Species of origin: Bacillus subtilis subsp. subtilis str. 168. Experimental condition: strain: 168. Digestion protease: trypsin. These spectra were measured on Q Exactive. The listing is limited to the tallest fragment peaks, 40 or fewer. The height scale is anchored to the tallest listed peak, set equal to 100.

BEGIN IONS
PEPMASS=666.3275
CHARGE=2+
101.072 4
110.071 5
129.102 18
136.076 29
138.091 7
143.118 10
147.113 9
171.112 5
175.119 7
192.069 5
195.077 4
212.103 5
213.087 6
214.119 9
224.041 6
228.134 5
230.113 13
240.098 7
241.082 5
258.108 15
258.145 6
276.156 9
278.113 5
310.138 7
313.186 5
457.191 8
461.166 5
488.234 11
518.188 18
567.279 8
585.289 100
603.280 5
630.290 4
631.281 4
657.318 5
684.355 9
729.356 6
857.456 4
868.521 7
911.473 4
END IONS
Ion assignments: {"y1+ +K": 147.113, "y2+ +E": 276.156, "y4+ +PD": 488.234, "y5+ +P": 585.289, "y6+ +V": 684.355, "y9+ +GGI": 911.473, "b2+ +QE": 258.108, "y1-H2O+": 129.102, "y2-H2O+": 258.145, "y5-H2O+": 567.279, "b2-H2O+": 240.098, "b2-NH3+": 241.082, "b4-NH3+": 461.166, "b5-NH3+": 518.188, "b6-H2O+": 630.290, "b7-H2O+": 729.356, "a1+": 101.072, "a2+": 230.113, "prec-H2O++": 657.318, "int. GI-CO": 143.118, "int. GI": 171.112, "int. PD": 213.087, "int. GGI": 228.134, "int. YGG": 278.113, "int. PPD": 310.138, "Y immonium": 136.076}
Best hit: QEYGGIVPPDEK [firm, 99%]
Modified residues: none; Molecular formula: C59H90N14O21; Explained intensity: 80%; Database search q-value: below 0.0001; Source protein: Adenine DNA glycosylase (mutY, O31584); Position in protein: 107-118; Species: Bacillus subtilis; Precursor neutral mass: 1330.640 Da; Order not fixed by the main ion series: Q1-E2, G4-I6, P9-D10